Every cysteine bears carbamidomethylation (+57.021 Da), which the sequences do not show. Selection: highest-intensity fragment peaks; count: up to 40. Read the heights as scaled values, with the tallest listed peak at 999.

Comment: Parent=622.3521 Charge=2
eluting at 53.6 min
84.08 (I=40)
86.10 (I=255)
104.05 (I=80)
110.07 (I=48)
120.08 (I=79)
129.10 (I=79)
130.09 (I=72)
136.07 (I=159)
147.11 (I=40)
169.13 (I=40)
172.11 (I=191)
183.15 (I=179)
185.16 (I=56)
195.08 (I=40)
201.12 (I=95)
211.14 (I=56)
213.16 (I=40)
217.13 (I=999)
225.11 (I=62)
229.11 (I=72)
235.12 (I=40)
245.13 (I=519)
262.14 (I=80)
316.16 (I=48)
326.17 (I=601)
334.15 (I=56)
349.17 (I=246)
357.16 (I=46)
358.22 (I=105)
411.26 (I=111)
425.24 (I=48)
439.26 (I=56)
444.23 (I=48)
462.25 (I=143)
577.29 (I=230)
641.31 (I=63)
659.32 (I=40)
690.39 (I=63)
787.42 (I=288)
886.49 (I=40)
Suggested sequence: MILVPIDISDK
Confidence: confident, 99%
Mods: none
Precursor mass error: +0.2 ppm
Intensity explained: 81%
Bond coverage: 9 of 10
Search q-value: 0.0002
Precursor neutral mass: 1242.690 Da
Assignments:
84.08 (I=40) (Imm-K-NH3)
86.10 (I=255) (Imm-L/I)
104.05 (I=80) (Imm-M)
110.07 (I=48) (?)
120.08 (I=79) (?)
129.10 (I=79) (y_1-H2O)
130.09 (I=72) (y_1-NH3)
136.07 (I=159) (?)
147.11 (I=40) (y_1)
169.13 (I=40) (?)
172.11 (I=191) (?)
183.15 (I=179) (internal PI-CO)
185.16 (I=56) (?)
195.08 (I=40) (?)
201.12 (I=95) (internal IS)
211.14 (I=56) (internal PI)
213.16 (I=40) (internal LV)
217.13 (I=999) (a_2)
225.11 (I=62) (?)
229.11 (I=72) (?)
235.12 (I=40) (?)
245.13 (I=519) (b_2)
262.14 (I=80) (y_2)
316.16 (I=48) (internal DIS)
326.17 (I=601) (internal PID)
334.15 (I=56) (?)
349.17 (I=246) (y_3)
357.16 (I=46) (?)
358.22 (I=105) (b_3)
411.26 (I=111) (?)
425.24 (I=48) (internal VPID)
439.26 (I=56) (internal PIDI)
444.23 (I=48) (y_4-H2O)
462.25 (I=143) (y_4)
577.29 (I=230) (y_5)
641.31 (I=63) (internal PIDISD)
659.32 (I=40) (?)
690.39 (I=63) (y_6)
787.42 (I=288) (y_7)
886.49 (I=40) (y_8)

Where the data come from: Peptides were produced with trypsin as the protease.